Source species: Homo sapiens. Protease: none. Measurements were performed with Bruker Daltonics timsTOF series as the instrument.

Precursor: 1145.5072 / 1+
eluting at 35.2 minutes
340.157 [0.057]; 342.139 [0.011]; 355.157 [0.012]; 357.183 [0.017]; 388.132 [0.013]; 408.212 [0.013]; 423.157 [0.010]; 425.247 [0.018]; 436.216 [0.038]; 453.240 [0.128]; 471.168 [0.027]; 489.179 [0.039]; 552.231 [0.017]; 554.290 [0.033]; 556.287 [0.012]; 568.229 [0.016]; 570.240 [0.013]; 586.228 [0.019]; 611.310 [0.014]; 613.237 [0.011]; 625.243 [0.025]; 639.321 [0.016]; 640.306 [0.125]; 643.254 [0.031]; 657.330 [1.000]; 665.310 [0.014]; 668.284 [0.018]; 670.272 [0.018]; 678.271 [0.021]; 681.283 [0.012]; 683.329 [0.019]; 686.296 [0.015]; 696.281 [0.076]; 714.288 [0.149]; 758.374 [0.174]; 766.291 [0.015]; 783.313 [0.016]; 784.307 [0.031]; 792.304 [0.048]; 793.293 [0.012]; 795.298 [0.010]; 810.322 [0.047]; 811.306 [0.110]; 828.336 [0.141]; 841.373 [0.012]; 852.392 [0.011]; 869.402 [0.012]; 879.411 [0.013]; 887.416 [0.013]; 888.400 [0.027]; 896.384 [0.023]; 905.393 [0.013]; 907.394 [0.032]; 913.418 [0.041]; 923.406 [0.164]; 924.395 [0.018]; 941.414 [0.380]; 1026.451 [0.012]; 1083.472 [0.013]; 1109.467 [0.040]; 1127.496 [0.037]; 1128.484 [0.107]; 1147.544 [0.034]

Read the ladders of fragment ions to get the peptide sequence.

The precursor is at m/z 1145.5072, its charge is 1+, and its neutral mass is 1144.500 Da.

y ladder, read from the C-terminal end, beginning with water plus a proton (19.018):
y(n) 657.330: +638.312 = a gap that this step does not resolve
y(n) 758.374: +101.044 = T
y(n) 887.416: +129.042 = E
The last y ion falls 258.09 short of MH+, which corresponds to perhaps E + E

b series | from N-terminus | start H+ (1.007):
b(n) 388.132: +387.125 = a gap that this step does not resolve
b(n) 489.179: +101.047 = T
b(n) 586.228: +97.049 = P
b(n) 643.254: +57.026 = G
b(n) 714.288: +71.034 = A
b(n) 828.336: +114.048 = N
b(n) 941.414: +113.078 = L/I
From the end of the b ladder to the whole peptide (MH+, less water): 186.08 = W

Result: <gap 258.09>ETPGANLW, incomplete where a mass is shown. Mass does not tell L from I, so L stands for either.

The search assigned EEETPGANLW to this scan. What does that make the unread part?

258.09 = EE (calculated 258.085)
Calculated mass 1144.504 Da; observed 1144.500 Da.

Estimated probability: 0.99
Labelled peaks:
PGAN internal 340.157
b3 388.132
PGANL internal 453.240
b4 489.179
b5 586.228
b6-H2O 625.243
y6-NH3 640.306
b6 643.254
y6 657.330
a7 686.296
b7-H2O 696.281
b7 714.288
y7 758.374
b8-H2O 810.322
b8-NH3 811.306
b8 828.336
y8-H2O 869.402
y8 887.416
a9 913.418
b9-H2O 923.406
b9-NH3 924.395
b9 941.414
precursor-H2O 1127.496
precursor-NH3 1128.484